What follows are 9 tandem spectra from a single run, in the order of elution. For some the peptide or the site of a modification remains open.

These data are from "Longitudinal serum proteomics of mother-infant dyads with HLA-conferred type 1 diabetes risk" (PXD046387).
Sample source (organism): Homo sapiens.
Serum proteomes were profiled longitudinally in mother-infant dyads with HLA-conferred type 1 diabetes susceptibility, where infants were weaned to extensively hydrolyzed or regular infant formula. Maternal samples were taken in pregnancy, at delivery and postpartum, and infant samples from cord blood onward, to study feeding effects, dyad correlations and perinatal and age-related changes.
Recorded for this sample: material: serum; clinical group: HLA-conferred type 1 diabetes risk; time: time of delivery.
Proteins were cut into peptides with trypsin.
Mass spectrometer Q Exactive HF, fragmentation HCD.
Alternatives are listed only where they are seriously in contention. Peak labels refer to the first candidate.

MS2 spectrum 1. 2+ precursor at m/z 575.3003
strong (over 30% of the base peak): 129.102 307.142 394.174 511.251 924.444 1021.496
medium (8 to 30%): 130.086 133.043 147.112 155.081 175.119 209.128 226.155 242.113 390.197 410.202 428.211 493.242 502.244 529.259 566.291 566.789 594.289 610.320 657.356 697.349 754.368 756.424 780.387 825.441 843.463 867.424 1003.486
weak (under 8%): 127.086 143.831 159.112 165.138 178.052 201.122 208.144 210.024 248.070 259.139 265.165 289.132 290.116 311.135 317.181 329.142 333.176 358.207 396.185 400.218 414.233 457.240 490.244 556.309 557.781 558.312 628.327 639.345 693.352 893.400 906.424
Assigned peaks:
127.09 → int PG-CO
129.10 → y1-H2O+
130.09 → y1-NH3+
147.11 → y1+
155.08 → int PG
208.14 → b2-H2O+
209.13 → b2-NH3+
226.16 → b2+
265.17 → b3-H2O+
493.24 → b10-H2O++
502.24 → b10++
511.25 → y10++
566.29 → prec-H2O++
566.79 → prec-NH3++
867.42 → y8+
906.42 → y9-H2O+
924.44 → y9+
1003.49 → b10+
1021.50 → y10+
Suggested sequence: KPGAGNSYLDK
Posterior probability: 55%
Alternatives: none of these (confidence 45%)
Neutral mass: 1148.586 Da

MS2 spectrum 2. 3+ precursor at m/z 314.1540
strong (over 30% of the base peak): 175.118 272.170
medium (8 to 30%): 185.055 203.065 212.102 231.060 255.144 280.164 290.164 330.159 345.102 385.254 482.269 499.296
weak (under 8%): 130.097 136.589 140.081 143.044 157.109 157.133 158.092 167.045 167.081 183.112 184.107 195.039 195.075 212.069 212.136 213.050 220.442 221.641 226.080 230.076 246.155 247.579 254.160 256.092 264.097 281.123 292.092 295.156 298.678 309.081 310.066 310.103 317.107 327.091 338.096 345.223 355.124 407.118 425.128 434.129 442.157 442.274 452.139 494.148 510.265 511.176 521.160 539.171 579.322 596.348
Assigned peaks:
136.59 → y2++
157.11 → y1-H2O+
158.09 → y1-NH3+
175.12 → y1+
184.11 → int NP-CO
203.07 → a2+
212.10 → int NP
213.05 → b2-H2O+
230.08 → int DN
231.06 → b2+
254.16 → y2-H2O+
255.14 → y2-NH3+
272.17 → y2+
290.16 → y5-NH3++
298.68 → y5++
317.11 → a3+
327.09 → b3-H2O+
345.10 → b3+
385.25 → y3+
425.13 → b4-NH3+
442.16 → b4+
482.27 → y4-NH3+
499.30 → y4+
539.17 → b5-NH3+
579.32 → y5-NH3+
596.35 → y5+
Suggested sequence: DDNPNLPR
Posterior probability: 99%
Mods: none
Elemental formula: C38H61N13O15
Precursor error: -0.9 ppm
Neutral mass: 939.440 Da
Order not shown by the fragments: none

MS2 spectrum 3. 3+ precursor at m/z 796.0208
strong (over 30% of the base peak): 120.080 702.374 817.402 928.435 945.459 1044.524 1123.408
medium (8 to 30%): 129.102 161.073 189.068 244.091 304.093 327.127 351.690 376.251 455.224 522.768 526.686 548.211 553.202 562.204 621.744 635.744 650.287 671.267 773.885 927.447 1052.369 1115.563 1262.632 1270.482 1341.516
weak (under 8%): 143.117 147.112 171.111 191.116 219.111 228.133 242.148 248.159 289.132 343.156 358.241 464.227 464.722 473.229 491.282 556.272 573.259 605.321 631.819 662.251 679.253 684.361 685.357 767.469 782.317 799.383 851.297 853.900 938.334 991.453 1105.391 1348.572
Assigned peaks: -
Suggested sequence: no confident match
Neutral mass: 2385.041 Da

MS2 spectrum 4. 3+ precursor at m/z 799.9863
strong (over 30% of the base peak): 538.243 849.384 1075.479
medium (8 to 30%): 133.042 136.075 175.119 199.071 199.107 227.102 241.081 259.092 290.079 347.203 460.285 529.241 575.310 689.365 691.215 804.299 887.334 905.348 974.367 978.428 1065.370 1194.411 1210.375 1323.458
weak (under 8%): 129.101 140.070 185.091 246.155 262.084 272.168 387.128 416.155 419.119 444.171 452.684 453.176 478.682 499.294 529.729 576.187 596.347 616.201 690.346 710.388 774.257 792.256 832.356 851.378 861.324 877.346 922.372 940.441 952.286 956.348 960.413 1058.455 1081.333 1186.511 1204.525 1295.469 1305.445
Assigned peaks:
133.04 → immonium C(cam)
175.12 → y1+
199.11 → int EP-CO
227.10 → int EP
241.08 → int EE-H2O
246.16 → y2+
259.09 → int EE
262.08 → int TC(cam)
290.08 → int C(cam)E
347.20 → y3+
416.16 → int PGTC(cam)
419.12 → int C(cam)EE
460.29 → y4+
529.24 → b5+
529.73 → y9-NH3++
538.24 → y9++
575.31 → y5+
576.19 → int PGTC(cam)C(cam)
616.20 → int PEC(cam)ND
691.22 → int PGTC(cam)C(cam)D
804.30 → b7+
832.36 → y7-NH3+
849.38 → y7+
877.35 → a8+
887.33 → b8-H2O+
905.35 → b8+
960.41 → y8-H2O+
978.43 → y8+
1058.46 → y9-NH3+
1065.37 → b9+
1075.48 → y9+
1186.51 → y10-H2O+
1194.41 → b10+
1204.53 → y10+
1295.47 → a11+
1305.45 → b11-H2O+
1323.46 → b11+
Suggested sequence: IPGTC(cam)C(cam)DTC(cam)EEPEC(cam)NDITAR
Posterior probability: 99%
Mods: carbamidomethylation on C5, carbamidomethylation on C6, carbamidomethylation on C9 and carbamidomethylation on C14
Elemental formula: C92H148N28O39S4
Precursor error: +1.2 ppm
Neutral mass: 2396.937 Da
Order not shown by the fragments: I1-C5, C6-D7, C14-N15

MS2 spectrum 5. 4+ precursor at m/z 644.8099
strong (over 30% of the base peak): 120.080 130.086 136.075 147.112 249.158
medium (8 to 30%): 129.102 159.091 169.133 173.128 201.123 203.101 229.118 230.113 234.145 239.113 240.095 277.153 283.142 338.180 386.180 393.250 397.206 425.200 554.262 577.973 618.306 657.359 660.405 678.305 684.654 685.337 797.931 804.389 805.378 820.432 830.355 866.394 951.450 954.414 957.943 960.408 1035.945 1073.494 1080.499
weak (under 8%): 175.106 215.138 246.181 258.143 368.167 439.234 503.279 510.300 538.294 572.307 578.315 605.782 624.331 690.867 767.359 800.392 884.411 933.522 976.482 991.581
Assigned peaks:
120.08 → immonium F
129.10 → y1-H2O+
130.09 → y1-NH3+
136.08 → immonium Y
147.11 → y1+
173.13 → int LS-CO
201.12 → int LS
229.12 → int DL
239.11 → int TH
246.18 → y2+
249.16 → a2+
277.15 → b2+
338.18 → int LSH
386.18 → int FTH
393.25 → y3+
605.78 → y9++
684.65 → y16+++
767.36 → y18+++
884.41 → y14++
957.94 → y15++
960.41 → y7+
1073.49 → y8+
Suggested sequence: LYFTHFDLELSHLC(cam)EYDFVK
Posterior probability: 99%
Mods: carbamidomethylation on C14
Elemental formula: C122H170N26O34S
Precursor error: +0.4 ppm
Neutral mass: 2575.210 Da
Order not shown by the fragments: L1-Y2, F3-T4, D7-S11, C14-D17
Further peaks fit a co-eluting peptide: EQLGPVTQEFWDNLEK (3+, m/z 644.98): y4+ 503.28, y5+ 618.31, b6+ 624.33, y6+ 804.39, y7+ 951.45, y8+ 1080.50

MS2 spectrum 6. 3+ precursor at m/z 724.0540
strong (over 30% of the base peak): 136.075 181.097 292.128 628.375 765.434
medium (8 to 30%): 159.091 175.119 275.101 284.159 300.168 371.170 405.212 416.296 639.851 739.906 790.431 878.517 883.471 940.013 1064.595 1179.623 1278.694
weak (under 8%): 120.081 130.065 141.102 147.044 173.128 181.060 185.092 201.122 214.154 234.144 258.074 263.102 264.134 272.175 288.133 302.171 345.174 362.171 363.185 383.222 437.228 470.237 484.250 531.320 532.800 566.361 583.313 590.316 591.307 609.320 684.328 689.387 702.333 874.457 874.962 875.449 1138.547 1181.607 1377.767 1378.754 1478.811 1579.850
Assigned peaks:
136.08 → immonium Y
159.09 → immonium W
173.13 → int TV-CO
175.12 → y1+
201.12 → int TV
264.13 → a2+
272.18 → int IW-CO
275.10 → b2-NH3+
284.16 → int TTV-H2O
288.13 → int WT
292.13 → b2+
300.17 → int IW
302.17 → int TTV
383.22 → y6++
405.21 → b3+
416.30 → y3+
437.23 → int WIH
531.32 → y4+
532.80 → y8++
590.32 → y9++
628.38 → y5+
639.85 → y10++
689.39 → y11++
739.91 → y12++
765.43 → y6+
790.43 → y13++
874.96 → y14-NH3++
878.52 → y7+
883.47 → y14++
940.01 → y15++
1064.60 → y8+
1179.62 → y9+
1278.69 → y10+
1377.77 → y11+
1478.81 → y12+
1579.85 → y13+
Suggested sequence: YQIWTTVVDWIHPDLKR
Posterior probability: 99%
Mods: none
Elemental formula: C103H152N26O26
Precursor error: +1.4 ppm
Neutral mass: 2169.140 Da
Order not shown by the fragments: Y1-Q2, L15-K16

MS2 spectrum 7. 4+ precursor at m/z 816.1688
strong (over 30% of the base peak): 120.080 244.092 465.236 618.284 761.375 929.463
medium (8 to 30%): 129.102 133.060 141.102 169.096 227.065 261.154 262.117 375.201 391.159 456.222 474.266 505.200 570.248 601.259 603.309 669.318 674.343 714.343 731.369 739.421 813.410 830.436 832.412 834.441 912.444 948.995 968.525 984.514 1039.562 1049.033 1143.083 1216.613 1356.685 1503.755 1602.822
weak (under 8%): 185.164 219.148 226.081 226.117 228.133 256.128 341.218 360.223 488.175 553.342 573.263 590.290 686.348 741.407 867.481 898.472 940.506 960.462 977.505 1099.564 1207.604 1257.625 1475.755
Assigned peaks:
120.08 → immonium F
129.10 → y1-H2O+
141.10 → int PA-CO
169.10 → int PA
226.08 → b2-H2O+
227.07 → b2-NH3+
228.13 → int NL
244.09 → b2+
256.13 → int PAS
261.15 → y2+
262.12 → int FN
341.22 → int NLI
360.22 → y3+
375.20 → int FNL
391.16 → b3+
465.24 → y9++
474.27 → y4+
488.18 → b4-NH3+
505.20 → b4+
570.25 → int PASAEN
590.29 → a5+
601.26 → b5-NH3+
603.31 → y5+
618.28 → b5+
674.34 → y6+
714.34 → b6-NH3+
731.37 → b6+
741.41 → y14++
761.38 → y7+
813.41 → b7-NH3+
830.44 → b7+
832.41 → y8+
834.44 → y15++
898.47 → y16++
912.44 → y9-NH3+
929.46 → y9+
949.00 → y17++
960.46 → b16-NH3++
977.51 → b8+
984.51 → y18++
1049.03 → y19++
1099.56 → y20++
1143.08 → y21++
1207.60 → y22-H2O++
1216.61 → y22++
1257.63 → y23-NH3++
Suggested sequence: DQFNLIVFSTEATQWRPSLVPASAENVNK
Posterior probability: 99%
Mods: none
Elemental formula: C146H225N39O46
Precursor error: -0.2 ppm
Neutral mass: 3260.646 Da
Order not shown by the fragments: D1-Q2, R16-V20, N28-K29

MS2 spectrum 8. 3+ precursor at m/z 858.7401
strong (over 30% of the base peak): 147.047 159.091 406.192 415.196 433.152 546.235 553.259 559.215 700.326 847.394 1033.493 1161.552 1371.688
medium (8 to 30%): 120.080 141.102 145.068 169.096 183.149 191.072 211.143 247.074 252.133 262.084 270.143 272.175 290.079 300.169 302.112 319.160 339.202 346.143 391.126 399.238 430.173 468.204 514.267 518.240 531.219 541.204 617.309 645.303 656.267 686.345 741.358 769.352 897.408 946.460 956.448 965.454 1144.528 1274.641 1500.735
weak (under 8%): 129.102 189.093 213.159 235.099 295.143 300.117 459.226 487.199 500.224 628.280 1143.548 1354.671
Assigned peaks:
120.08 → immonium F
129.10 → y1-H2O+
141.10 → int PA-CO
159.09 → immonium W
169.10 → int PA
183.15 → int PI-CO
211.14 → int PI
213.16 → int LV
247.07 → b2+
252.13 → int PAT-H2O
262.08 → int TC(cam)
270.14 → int PAT
272.18 → int WL-CO
290.08 → int C(cam)E
295.14 → int FF
300.17 → int WL
302.11 → int DW
319.16 → y3+
339.20 → int PIQ
391.13 → int TC(cam)E
399.24 → int WLV
406.19 → y4+
415.20 → y7-H2O++
430.17 → int PATC(cam)
433.15 → b3+
514.27 → int DWLV
518.24 → a4+
546.24 → b4+
553.26 → y5+
559.22 → int PATC(cam)E
617.31 → a5+
645.30 → b5+
656.27 → int PATC(cam)EP
686.35 → y12++
700.33 → y6+
847.39 → y7+
946.46 → y8+
956.45 → y17-H2O++
965.45 → y17++
1033.49 → y9+
1143.55 → y10-H2O+
1144.53 → y10-NH3+
1161.55 → y10+
1274.64 → y11+
1354.67 → y12-NH3+
1371.69 → y12+
1500.74 → y13+
Suggested sequence: MDWLVPATC(cam)EPIQSVFFFSGDK
Posterior probability: 99%
Mods: carbamidomethylation on C9
Elemental formula: C119H172N26O34S2
Precursor error: +0.5 ppm
Neutral mass: 2573.198 Da
Order not shown by the fragments: M1-D2, P6-C9, G20-K22

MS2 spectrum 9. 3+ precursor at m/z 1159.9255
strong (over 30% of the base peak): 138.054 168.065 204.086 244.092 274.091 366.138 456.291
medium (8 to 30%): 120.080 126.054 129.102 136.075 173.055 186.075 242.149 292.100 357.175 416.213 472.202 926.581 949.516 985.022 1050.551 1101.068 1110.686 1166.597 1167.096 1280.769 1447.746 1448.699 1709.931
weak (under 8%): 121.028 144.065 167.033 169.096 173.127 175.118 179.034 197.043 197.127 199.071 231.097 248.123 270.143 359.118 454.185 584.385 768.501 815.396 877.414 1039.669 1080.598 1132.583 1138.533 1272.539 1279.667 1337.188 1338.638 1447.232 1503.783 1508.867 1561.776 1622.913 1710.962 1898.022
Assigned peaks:
136.08 → immonium Y
173.06 → b2+
175.12 → y1+
242.15 → int GAI
244.09 → b3+
357.18 → b4+
454.19 → b5-H2O+
456.29 → y4+
472.20 → b5+
584.39 → y5+
768.50 → y7+
926.58 → y9+
949.52 → y20++
985.02 → y21++
1039.67 → y10+
1050.55 → y22++
1101.07 → y23++
1110.69 → y11+
1166.60 → y24++
1167.10 → y24++ isotope
1279.67 → y26++
1337.19 → y27++
1447.23 → y29++
1503.78 → y30++
1508.87 → y15+
1622.91 → y17+
1898.02 → y20+
Suggested sequence: DGAIDLGYDLLMTMAGMSGGPMGLAISAALKPALR
Posterior probability: 99%
Mods: none
Elemental formula: C151H253N39O46S4
Precursor error: +0.2 ppm
Neutral mass: 3476.755 Da
Order not shown by the fragments: D1-G2, G7-Y8, G16-S18, P21-L24, S27-A28, A29-L30, P32-L34